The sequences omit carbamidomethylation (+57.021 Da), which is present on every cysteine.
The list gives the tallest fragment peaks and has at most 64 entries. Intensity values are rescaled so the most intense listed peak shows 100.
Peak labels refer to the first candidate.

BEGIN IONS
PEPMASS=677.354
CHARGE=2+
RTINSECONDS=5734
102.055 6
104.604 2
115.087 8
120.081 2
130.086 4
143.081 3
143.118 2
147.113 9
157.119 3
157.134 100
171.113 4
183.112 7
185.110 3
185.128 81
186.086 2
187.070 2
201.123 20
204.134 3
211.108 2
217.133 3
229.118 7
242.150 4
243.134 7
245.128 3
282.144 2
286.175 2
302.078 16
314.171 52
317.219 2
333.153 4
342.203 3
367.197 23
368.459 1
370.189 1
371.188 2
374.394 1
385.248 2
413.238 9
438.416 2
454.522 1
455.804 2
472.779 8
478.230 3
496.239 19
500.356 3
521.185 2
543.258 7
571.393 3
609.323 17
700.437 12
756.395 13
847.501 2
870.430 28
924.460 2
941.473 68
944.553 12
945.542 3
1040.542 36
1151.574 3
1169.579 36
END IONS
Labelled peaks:
147.113,y1
367.197,y3
496.239,y4
609.323,y5
756.395,y6
870.430,y7
941.473,y8
1040.542,y9
1169.579,y10
185.128,b2
314.171,b3
413.238,b4
130.086,y1-NH3
478.230,y4-H2O
370.189,y6-NH3 2+
1151.574,y10-H2O
157.134,a2
286.175,a3
143.118,int. VA-CO
171.113,int. VA
186.086,int. AN
187.070,int. EG
201.123,int. EV-CO
211.108,int. EV-H2O
229.118,int. EV
243.134,int. LE
333.153,int. ANF
342.203,int. LEV
102.055,immonium E
120.081,immonium F
Putative peptide: ALEVANFIEGYK (0.99)
PTMs: none
Molecular formula: C63H96N14O19
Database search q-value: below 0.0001
Precursor neutral mass: 1352.693 Da

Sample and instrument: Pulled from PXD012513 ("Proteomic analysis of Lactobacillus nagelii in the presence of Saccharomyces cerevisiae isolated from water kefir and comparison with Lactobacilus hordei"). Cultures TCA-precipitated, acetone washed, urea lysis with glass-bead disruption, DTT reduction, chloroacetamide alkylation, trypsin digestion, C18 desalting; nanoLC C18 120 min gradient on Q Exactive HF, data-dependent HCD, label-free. Experimental condition: organism: Liquorilactobacillus hordei; strain: TMW 1.1822; material: whole culture cells; treatment: none (single culture); time: 10 hour; medium: water kefir medium. Digestion of the proteins employed trypsin. Instrument: Q Exactive HF, HCD.